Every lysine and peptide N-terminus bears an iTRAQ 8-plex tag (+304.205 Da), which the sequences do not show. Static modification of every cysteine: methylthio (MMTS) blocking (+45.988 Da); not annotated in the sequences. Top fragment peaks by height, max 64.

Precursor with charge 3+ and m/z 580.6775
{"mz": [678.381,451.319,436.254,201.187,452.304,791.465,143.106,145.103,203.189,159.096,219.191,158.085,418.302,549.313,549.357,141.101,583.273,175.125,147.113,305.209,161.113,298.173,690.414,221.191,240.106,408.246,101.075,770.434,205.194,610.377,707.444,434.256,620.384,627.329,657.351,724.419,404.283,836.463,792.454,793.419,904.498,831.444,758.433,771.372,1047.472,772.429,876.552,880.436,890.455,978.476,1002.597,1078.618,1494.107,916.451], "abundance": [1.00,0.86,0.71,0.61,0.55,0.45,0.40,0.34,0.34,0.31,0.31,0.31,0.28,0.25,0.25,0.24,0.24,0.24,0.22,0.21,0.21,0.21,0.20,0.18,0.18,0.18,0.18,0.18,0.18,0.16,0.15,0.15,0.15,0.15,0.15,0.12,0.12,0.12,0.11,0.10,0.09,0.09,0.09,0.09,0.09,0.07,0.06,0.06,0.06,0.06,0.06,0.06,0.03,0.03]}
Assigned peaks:
678.381	b3
451.319	y1
436.254	b1
791.465	b4
690.414	y3-NH3
Proposed peptides:
#1 MLEILEQQK (0.99)
Modifications: only the fixed ones
Elemental formula: C63[13C]14H134N18[15N]2O22S
Theoretical neutral mass: 1739.0113 Da
Intensity explained: 26%
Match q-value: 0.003
Source protein: Uridine 5'-monophosphate synthase (UMPS, P11172)
Location: 179-187
Stretches of unproven order: L2-E3, L5-Q8

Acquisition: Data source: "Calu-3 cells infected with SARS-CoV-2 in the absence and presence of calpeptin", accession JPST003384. Sample organism: Homo sapiens. Conditions of this sample: strain: Calu-3; material: cells. Protease for the digest: trypsin. The peptides were measured on TripleTOF 5600.